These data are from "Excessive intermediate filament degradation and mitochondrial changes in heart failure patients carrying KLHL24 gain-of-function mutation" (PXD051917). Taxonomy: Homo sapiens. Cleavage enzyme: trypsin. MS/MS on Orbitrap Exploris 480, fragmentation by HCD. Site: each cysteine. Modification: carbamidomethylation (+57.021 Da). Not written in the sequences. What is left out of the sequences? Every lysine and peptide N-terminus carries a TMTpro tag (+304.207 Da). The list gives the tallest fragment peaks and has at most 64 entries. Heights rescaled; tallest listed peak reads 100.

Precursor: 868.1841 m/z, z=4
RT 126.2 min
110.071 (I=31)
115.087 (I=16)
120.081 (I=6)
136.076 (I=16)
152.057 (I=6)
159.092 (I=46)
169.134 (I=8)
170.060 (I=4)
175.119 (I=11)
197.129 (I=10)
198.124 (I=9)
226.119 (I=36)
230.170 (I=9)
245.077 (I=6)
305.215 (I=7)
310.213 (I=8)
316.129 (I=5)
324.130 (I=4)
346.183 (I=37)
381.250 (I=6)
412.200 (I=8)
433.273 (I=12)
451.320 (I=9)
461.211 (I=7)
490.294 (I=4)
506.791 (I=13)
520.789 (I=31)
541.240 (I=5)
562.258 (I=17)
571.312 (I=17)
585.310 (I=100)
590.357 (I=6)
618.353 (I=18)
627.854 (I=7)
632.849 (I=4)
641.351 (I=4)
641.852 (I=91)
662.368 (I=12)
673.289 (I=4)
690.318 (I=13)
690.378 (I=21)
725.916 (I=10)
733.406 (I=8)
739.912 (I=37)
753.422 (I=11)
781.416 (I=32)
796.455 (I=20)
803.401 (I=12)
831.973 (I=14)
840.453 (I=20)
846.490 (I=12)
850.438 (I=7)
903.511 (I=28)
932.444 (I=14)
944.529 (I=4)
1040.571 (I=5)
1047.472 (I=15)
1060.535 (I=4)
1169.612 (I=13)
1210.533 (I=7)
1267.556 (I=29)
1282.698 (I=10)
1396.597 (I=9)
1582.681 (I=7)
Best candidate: ELDALGHELPVLAPQWEGYDELQTDGNR
Confidence in the match: 0.99
Lower-ranked matches: nothing close
Modifications: only the fixed ones
Molecular formula: C147[13C]7H234N38[15N]2O51
Calculated mass: 3468.7122 Da
Error: -1.4 ppm
Observed mass: 3468.707 Da
Labelled peaks:
110.071  immonium H
136.076  immonium Y
159.092  immonium W
169.134  int PV-CO
175.119  y1
197.129  int PV
198.124  int PQ-CO
226.119  int PQ
245.077  int DE
305.215  whole tag
310.213  int LPV
316.129  int WE
324.130  int GHE
346.183  y3
381.250  int PVLA
412.200  int PQW
461.211  y4
520.789  b7²⁺
541.240  int PQWE
562.258  y5
585.310  b8²⁺
632.849  b9-H2O²⁺
641.852  b9²⁺
662.368  b3
673.289  y6-NH3
690.318  y6
690.378  b10²⁺
733.406  b4
739.912  b11²⁺
796.455  b12²⁺
803.401  y7
831.973  b13²⁺
846.490  b5
903.511  b6
932.444  y8
944.529  b15²⁺
1040.571  b7
1047.472  y9
1169.612  b8
1210.533  y10
1267.556  y11
1282.698  b9
1396.597  y12
1582.681  y13